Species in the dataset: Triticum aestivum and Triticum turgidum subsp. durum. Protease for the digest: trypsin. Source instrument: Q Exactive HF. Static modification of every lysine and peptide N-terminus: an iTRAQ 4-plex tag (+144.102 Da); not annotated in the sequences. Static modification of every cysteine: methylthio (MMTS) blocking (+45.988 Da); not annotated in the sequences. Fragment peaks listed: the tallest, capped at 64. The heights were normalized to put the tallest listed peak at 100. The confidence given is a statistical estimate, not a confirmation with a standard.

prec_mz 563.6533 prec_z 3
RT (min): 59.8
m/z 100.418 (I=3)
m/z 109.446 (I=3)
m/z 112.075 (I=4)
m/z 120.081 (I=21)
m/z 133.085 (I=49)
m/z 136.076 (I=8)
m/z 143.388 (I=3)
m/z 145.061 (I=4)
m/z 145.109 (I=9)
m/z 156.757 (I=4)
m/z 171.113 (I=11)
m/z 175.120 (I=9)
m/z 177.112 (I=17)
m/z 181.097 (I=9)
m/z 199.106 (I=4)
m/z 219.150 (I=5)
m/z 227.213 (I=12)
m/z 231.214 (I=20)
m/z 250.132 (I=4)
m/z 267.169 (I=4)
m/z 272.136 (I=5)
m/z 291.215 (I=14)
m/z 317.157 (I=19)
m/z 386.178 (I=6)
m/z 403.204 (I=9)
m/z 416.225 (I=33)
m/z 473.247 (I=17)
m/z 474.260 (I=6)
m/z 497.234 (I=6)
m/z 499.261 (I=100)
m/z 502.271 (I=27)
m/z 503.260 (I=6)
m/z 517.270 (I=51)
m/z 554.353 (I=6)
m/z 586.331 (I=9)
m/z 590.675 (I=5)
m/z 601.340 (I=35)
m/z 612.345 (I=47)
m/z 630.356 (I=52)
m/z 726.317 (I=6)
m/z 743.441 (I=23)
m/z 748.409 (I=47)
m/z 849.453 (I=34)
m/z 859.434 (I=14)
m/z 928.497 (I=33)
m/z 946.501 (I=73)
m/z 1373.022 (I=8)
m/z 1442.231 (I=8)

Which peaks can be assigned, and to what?
b4-H2O+ 499.26, y8+ 946.50, b5+ 630.36, b4+ 517.27, y6+ 748.41, b5-H2O+ 612.35, y5+ 601.34, y7+ 849.45, y8-H2O+ 928.50, b3+ 416.23, y4+ 502.27, b6+ 743.44, imm F 120.08, b2+ 317.16, internal PT-CO 171.11, y3+ 403.20, y1+ 175.12, intact tag 145.11, internal PT-H2O 181.10, y3-NH3+ 386.18, y2-NH3+ 272.14, internal PT 199.11

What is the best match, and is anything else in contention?
* GDVTILPTFVVNNR 99%

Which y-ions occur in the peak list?
y1, y3, y4, y5, y6, y7 and y8.

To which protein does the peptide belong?
PA domain-containing protein (TRITD_2Bv1G036540, A0A9R1PEW4, Triticum turgidum), residues 508 to 521 (shared; other genes: 5).

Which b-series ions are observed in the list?
b2, b3, b4, b5 and b6.